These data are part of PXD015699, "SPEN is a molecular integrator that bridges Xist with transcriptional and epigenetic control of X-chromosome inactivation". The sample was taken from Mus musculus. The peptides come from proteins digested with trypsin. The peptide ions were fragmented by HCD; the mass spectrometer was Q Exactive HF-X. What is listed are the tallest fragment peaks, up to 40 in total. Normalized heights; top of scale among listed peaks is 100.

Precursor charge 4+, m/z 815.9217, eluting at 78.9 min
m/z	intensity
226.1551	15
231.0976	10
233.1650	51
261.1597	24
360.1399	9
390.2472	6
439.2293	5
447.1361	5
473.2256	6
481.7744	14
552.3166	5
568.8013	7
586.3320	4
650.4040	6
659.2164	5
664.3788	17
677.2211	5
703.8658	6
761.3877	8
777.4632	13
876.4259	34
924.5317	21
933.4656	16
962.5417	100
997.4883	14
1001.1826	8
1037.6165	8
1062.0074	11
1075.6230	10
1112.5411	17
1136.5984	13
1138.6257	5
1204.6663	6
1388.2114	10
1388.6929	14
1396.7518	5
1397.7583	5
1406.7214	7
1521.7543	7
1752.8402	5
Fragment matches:
- 390.2472: y(3)
- 650.4040: y(5)
- 962.5417: y(8)
- 481.7744: y(8)²⁺
- 1075.6230: y(9)
- 1204.6663: y(10)
- 1406.7214: y(12)
- 703.8658: y(12)²⁺
- 1521.7543: y(13)
- 761.3877: y(13)²⁺
- 876.4259: y(15)²⁺
- 997.4883: y(17)²⁺
- 1062.0074: y(18)²⁺
- 1112.5411: y(19)²⁺
- 261.1597: b(2)
- 924.5317: b(8)
- 1037.6165: b(9)
- 1396.7518: b(12)
- 233.1650: a(2)
- 226.1551: internal PK
- 231.0976: internal TE
- 360.1399: internal TEE
- 439.2293: internal PNLN
- 447.1361: internal EDSD
- 473.2256: internal ITEE
- 552.3166: internal PNLNI
- 664.3788: internal PKPNLN
- 1397.7583: b(12) isotope
Suggested sequence: IFPKPNLNITEEITEDSDEIPSQFISRK - firm
Mods: none
Monoisotopic mass: 3259.6612 Da
Matched intensity: 80%
Bonds covered: 14 of 27
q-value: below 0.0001
Measured neutral mass: 3259.658 Da
Stretches of unproven order: I1-F2, P3-N8, T14-E15, S17-D18, P21-Q23, F24-I25, S26-K28